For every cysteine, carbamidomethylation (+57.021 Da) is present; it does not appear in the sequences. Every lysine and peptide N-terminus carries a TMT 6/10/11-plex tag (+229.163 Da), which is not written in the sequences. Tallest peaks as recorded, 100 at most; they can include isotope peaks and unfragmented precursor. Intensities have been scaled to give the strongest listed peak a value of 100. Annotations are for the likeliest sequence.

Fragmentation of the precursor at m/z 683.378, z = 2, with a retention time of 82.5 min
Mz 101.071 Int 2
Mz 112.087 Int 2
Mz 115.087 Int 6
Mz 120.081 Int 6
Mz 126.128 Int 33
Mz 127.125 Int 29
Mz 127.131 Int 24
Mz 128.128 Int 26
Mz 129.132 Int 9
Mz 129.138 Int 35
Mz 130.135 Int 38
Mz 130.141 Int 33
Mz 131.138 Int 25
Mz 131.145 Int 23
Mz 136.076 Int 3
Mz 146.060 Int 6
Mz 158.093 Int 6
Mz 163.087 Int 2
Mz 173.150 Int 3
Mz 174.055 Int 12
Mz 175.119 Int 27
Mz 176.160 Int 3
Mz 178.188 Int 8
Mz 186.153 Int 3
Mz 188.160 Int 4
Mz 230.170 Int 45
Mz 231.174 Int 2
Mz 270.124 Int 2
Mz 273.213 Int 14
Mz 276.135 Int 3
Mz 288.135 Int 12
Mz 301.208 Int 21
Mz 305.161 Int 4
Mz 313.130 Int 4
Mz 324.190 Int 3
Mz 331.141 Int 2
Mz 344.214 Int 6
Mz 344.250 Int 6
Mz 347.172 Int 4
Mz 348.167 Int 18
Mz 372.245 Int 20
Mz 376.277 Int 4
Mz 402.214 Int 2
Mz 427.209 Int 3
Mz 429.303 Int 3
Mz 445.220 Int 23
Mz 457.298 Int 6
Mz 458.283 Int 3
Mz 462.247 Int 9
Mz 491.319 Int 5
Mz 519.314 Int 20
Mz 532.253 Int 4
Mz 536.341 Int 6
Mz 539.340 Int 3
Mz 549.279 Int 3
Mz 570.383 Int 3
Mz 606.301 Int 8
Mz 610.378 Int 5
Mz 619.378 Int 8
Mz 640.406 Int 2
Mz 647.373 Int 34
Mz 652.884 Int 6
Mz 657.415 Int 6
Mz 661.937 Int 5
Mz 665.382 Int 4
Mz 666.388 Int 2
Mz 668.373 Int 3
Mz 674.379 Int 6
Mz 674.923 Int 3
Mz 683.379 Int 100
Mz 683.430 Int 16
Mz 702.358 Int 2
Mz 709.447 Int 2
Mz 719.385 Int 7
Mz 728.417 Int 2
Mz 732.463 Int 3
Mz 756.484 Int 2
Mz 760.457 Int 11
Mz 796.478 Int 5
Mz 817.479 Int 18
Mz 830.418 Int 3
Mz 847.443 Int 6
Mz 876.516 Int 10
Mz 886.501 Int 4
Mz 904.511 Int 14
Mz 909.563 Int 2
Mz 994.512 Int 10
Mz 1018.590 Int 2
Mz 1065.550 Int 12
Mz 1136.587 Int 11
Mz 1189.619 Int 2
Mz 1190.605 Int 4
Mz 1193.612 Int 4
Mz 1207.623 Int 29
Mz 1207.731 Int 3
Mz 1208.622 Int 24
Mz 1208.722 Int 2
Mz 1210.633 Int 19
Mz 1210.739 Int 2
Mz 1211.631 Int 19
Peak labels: 175.119 -> y(1) +R | 462.247 -> y(3) +PW[Trp->Kynurenin] | 549.279 -> y(4) +S | 606.301 -> y(5) +G | 719.385 -> y(6) +L | 847.443 -> y(7) +Q | 994.512 -> y(8) +F | 1065.550 -> y(9) +A | 301.208 -> b(1) +A | 372.245 -> b(2) +A | 519.314 -> b(3) +F | 647.373 -> b(4) +Q | 760.457 -> b(5) +L | 817.479 -> b(6) +G | 904.511 -> b(7) +S | 158.093 -> y(1)-NH3 | 348.167 -> y(2)-NH3 | 445.220 -> y(3)-NH3 | 532.253 -> y(4)-NH3 | 702.358 -> y(6)-NH3 | 830.418 -> y(7)-NH3 | 886.501 -> b(7)-H2O | 273.213 -> a(1) | 344.250 -> a(2) | 491.319 -> a(3) | 619.378 -> a(4) | 732.463 -> a(5) | 876.516 -> a(7) | 674.379 -> precursor-H2O^2 | 683.379 -> precursor^2 | 276.135 -> internal-FQ | 288.135 -> internal-PW[Trp->Kynurenin] | 347.172 -> internal-AFQ | 101.071 -> immonium Q | 112.087 -> immonium R-NH3 | 120.081 -> immonium F | 230.170 -> tag ion | 126.128 -> tag reporter | 127.125 -> tag reporter | 127.131 -> tag reporter | 128.128 -> tag reporter | 129.132 -> tag reporter | 129.138 -> tag reporter | 130.135 -> tag reporter | 130.141 -> tag reporter | 131.138 -> tag reporter | 131.145 -> tag reporter | 231.174 -> tag ion isotope
Assignment: AAFQLGSPW[Trp->Kynurenin]R
Assignment confidence: 90%
Other possibilities: none in contention
Modified residues: oxidation to kynurenine on W9; Formula: C60[13C]4H97N16[15N]O16; Intensity explained: 73%; Cleavages seen: 8 of 9; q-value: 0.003; Precursor neutral mass: 1364.741 Da; Stretches of unproven order: P8-W9

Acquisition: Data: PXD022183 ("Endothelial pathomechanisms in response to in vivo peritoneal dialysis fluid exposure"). The sample was sourced from Homo sapiens. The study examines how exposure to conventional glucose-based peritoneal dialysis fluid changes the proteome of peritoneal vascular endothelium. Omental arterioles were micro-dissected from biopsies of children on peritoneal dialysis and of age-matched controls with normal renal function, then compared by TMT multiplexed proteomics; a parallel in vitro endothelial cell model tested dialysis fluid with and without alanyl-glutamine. Digested with trypsin. The instrument was Q Exactive, and the fragmentation method was HCD.